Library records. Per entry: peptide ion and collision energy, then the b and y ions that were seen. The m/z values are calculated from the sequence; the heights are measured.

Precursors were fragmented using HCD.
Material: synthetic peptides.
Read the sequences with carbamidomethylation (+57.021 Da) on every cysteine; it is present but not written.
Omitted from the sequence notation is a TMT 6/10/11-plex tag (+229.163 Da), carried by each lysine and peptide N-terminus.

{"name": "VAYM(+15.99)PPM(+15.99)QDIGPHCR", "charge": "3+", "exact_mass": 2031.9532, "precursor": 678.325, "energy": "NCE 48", "x": [175.119, 236.608, 285.134, 313.645, 329.239, 335.150, 400.276, 472.209, 563.339, 565.247, 569.261, 626.283, 710.374, 739.367, 854.394, 982.452], "height": [0.300, 0.020, 0.020, 0.020, 0.420, 0.110, 1.000, 0.040, 0.920, 0.020, 0.080, 0.120, 0.100, 0.140, 0.030, 0.020], "assignment": ["y(1)", "y(3)²⁺", "y(4)²⁺", "y(5)²⁺", "b(1)", "y(2)", "b(2)", "y(3)", "b(3)", "y(9)²⁺", "y(4)", "y(5)", "b(4)", "y(6)", "y(7)", "y(8)"]}

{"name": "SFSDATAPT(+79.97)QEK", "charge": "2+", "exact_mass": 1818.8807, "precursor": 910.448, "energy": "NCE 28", "x": [317.202, 376.276, 464.271, 505.318, 551.303, 633.377, 666.330, 737.367, 838.414, 909.452, 911.444, 1083.528, 1154.566], "height": [0.210, 1.000, 0.130, 0.330, 0.120, 0.560, 0.820, 0.240, 0.470, 0.860, 0.750, 0.080, 0.160], "assignment": ["b(1)", "y(1)", "b(2)", "y(2)", "b(3)", "y(3)", "b(4)", "b(5)", "b(6)", "b(7)", "y(5)", "y(7)", "y(8)"]}

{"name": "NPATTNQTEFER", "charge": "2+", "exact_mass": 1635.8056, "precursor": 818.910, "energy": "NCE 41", "x": [175.119, 304.162, 344.213, 441.266, 451.230, 512.303, 580.273, 613.351, 681.320, 714.398, 809.379, 828.441, 923.422, 956.500, 1024.469, 1057.548, 1125.517, 1186.590, 1196.554, 1293.607], "height": [0.580, 0.060, 1.000, 0.130, 0.260, 0.250, 0.080, 0.170, 0.090, 0.100, 0.070, 0.120, 0.090, 0.050, 0.100, 0.020, 0.120, 0.030, 0.080, 0.340], "assignment": ["y(1)", "y(2)", "b(1)", "b(2)", "y(3)", "b(3)", "y(4)", "b(4)", "y(5)", "b(5)", "y(6)", "b(6)", "y(7)", "b(7)", "y(8)", "b(8)", "y(9)", "b(9)", "y(10)", "y(11)"]}

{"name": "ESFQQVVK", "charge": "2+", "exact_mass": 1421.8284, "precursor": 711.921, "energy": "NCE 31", "x": [359.213, 376.276, 446.245, 475.344, 574.413, 593.313, 702.471, 721.372, 830.530, 849.430, 948.499, 977.598, 1047.567, 1064.630], "height": [0.630, 1.000, 0.280, 0.570, 0.270, 0.240, 0.240, 0.280, 0.130, 0.230, 0.190, 0.050, 0.120, 0.140], "assignment": ["b(1)", "y(1)", "b(2)", "y(2)", "y(3)", "b(3)", "y(4)", "b(4)", "y(5)", "b(5)", "b(6)", "y(6)", "b(7)", "y(7)"]}

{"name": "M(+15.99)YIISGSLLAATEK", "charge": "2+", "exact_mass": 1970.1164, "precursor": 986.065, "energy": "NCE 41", "x": [376.276, 377.206, 505.318, 540.269, 606.366, 653.353, 677.403, 748.440, 766.437, 853.469, 861.524, 910.491, 974.608, 997.523, 1061.640, 1110.607, 1118.662, 1205.694, 1318.778, 1431.862, 1594.925], "height": [1.000, 0.420, 0.380, 0.340, 0.490, 0.190, 0.420, 0.400, 0.070, 0.020, 0.200, 0.010, 0.080, 0.040, 0.040, 0.020, 0.090, 0.130, 0.060, 0.020, 0.020], "assignment": ["y(1)", "b(1)", "y(2)", "b(2)", "y(3)", "b(3)", "y(4)", "y(5)", "b(4)", "b(5)", "y(6)", "b(6)", "y(7)", "b(7)", "y(8)", "b(8)", "y(9)", "y(10)", "y(11)", "y(12)", "y(13)"]}

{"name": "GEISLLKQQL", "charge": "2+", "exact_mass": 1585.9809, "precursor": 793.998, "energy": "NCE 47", "x": [132.102, 287.192, 416.234, 486.326, 529.318, 586.384, 600.392, 616.350, 664.421, 728.450, 729.434, 745.477, 842.518, 858.561, 971.645, 1058.677], "height": [0.020, 0.310, 1.000, 0.050, 0.340, 0.040, 0.060, 0.710, 0.020, 0.050, 0.340, 0.080, 0.160, 0.040, 0.010, 0.020], "assignment": ["y(1)", "b(1)", "b(2)", "y(6)²⁺", "b(3)", "y(8)²⁺", "b(7)²⁺", "b(4)", "b(8)²⁺", "b(9)²⁺", "b(5)", "y(4)", "b(6)", "y(5)", "y(6)", "y(7)"]}

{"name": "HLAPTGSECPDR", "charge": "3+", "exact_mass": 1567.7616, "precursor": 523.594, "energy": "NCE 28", "x": [175.119, 240.660, 274.118, 276.179, 324.705, 338.640, 367.229, 375.229, 382.156, 387.199, 403.740, 410.666, 447.256, 461.190, 480.313, 509.717, 511.777, 545.235, 547.229, 551.350, 591.792, 676.272, 749.451, 763.304, 806.472, 820.325, 921.373, 1018.426], "height": [0.050, 0.130, 0.020, 0.220, 0.040, 0.010, 0.190, 0.050, 0.010, 0.110, 0.020, 0.010, 0.020, 0.010, 0.210, 1.000, 0.030, 0.030, 0.140, 0.950, 0.010, 0.050, 0.020, 0.060, 0.020, 0.200, 0.110, 0.100], "assignment": ["y(1)", "b(2)²⁺", "y(4)²⁺", "b(3)²⁺", "b(4)²⁺", "y(5)²⁺", "b(1)", "b(5)²⁺", "y(6)²⁺", "y(3)", "b(6)²⁺", "y(7)²⁺", "b(7)²⁺", "y(8)²⁺", "b(2)", "y(9)²⁺", "b(8)²⁺", "y(10)²⁺", "y(4)", "b(3)", "b(9)²⁺", "y(5)", "b(5)", "y(6)", "b(6)", "y(7)", "y(8)", "y(9)"]}

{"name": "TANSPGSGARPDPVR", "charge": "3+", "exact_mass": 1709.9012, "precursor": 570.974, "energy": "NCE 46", "x": [175.119, 274.187, 331.218, 371.240, 402.255, 486.267, 516.298, 564.802, 583.320, 603.330, 613.328, 670.841, 757.404, 844.436, 901.458, 972.495], "height": [0.650, 0.030, 0.140, 1.000, 0.160, 0.010, 0.270, 0.030, 0.060, 0.190, 0.010, 0.110, 0.030, 0.020, 0.020, 0.020], "assignment": ["y(1)", "y(2)", "b(1)", "y(3)", "b(2)", "y(4)", "b(3)", "b(10)²⁺", "y(5)", "b(4)", "b(11)²⁺", "b(12)²⁺", "b(6)", "b(7)", "b(8)", "b(9)"]}